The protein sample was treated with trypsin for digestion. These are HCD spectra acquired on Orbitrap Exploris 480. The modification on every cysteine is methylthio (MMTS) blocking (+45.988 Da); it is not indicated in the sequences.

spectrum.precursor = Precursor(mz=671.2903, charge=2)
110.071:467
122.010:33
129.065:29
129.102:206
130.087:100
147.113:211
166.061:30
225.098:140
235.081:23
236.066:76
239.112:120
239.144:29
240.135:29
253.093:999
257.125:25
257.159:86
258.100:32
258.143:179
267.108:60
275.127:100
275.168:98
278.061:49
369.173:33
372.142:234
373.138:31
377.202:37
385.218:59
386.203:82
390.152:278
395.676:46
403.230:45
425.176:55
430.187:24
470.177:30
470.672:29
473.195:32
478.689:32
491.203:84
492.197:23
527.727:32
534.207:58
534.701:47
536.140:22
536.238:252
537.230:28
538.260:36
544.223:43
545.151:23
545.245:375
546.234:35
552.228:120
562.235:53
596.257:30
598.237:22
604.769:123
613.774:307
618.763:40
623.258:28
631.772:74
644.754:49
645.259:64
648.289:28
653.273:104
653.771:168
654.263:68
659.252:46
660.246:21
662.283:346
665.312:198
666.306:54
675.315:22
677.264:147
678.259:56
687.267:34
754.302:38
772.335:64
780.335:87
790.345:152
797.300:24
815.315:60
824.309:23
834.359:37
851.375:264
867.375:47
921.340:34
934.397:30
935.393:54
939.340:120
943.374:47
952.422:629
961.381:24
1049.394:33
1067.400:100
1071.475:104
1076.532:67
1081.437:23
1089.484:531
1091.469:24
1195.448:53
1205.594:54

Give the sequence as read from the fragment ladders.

The precursor m/z of 671.2903 at charge 2+ translates to a neutral mass of 1340.566 Da.

y ladder, read from the C-terminal end, beginning with water plus a proton (19.018):
y1 147.113: +128.095 = K
y2 275.168: +128.055 = Q
y3 403.230: +128.062 = Q
y4 552.228: +148.998 = C(+45.99)
y5 665.312: +113.084 = L/I
y6 780.335: +115.023 = D
y7 851.375: +71.040 = A
y8 952.422: +101.047 = T
y9 1089.484: +137.062 = H
Remainder from the last y ion to MH+: 252.09 = a gap, perhaps D + H

b ions: N-terminus first, starting mass one proton (1.007):
b2 253.093: +252.086 = a gap, perhaps D + H
b3 390.152: +137.059 = H
b4 491.203: +101.051 = T
b5 562.235: +71.032 = A
b6 677.264: +115.029 = D
b7 790.345: +113.081 = L/I
b8 939.340: +148.995 = C(+45.99)
b9 1067.400: +128.060 = Q
b10 1195.448: +128.048 = Q
Last b ion to whole peptide (MH+, less water): 128.11 = K

These singly charged ions give only part of the sequence: <252.086>HTADLCQQK. Mass does not tell L from I, so L stands for either.

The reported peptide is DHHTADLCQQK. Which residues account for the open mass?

- DH: calculated 252.086, observed 252.086
Calculated mass 1340.560 Da; observed 1340.566 Da.

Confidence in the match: almost certain, 99%
Peak identities: [(110.071, "imm. H"), (129.102, "y1-18"), (130.087, "y1-17"), (147.113, "y1"), (225.098, "a2"), (235.081, "b2-18"), (239.112, "internal HT"), (253.093, "b2"), (257.125, "internal QQ"), (257.159, "y2-18"), (258.143, "y2-17"), (275.127, "internal HH"), (275.168, "y2"), (278.061, "internal CQ"), (372.142, "b3-18"), (385.218, "y3-18"), (386.203, "y3-17"), (390.152, "b3"), (395.676, "b7^2"), (403.230, "y3"), (425.176, "internal HTAD"), (470.177, "b8^2"), (473.195, "b4-18"), (491.203, "b4"), (534.207, "b9^2"), (536.238, "y9-18^2"), (544.223, "b5-18"), (545.245, "y9^2"), (552.228, "y4"), (562.235, "b5"), (598.237, "b10^2"), (604.769, "y10-18^2"), (613.774, "y10^2"), (648.289, "y5-17"), (659.252, "b6-18"), (662.283, "prec-18^2"), (665.312, "y5"), (677.264, "b6"), (772.335, "b7-18"), (780.335, "y6"), (790.345, "b7"), (834.359, "y7-17"), (851.375, "y7"), (921.340, "b8-18"), (934.397, "y8-18"), (935.393, "y8-17"), (939.340, "b8"), (952.422, "y8"), (1049.394, "b9-18"), (1067.400, "b9"), (1071.475, "y9-18"), (1089.484, "y9"), (1195.448, "b10")]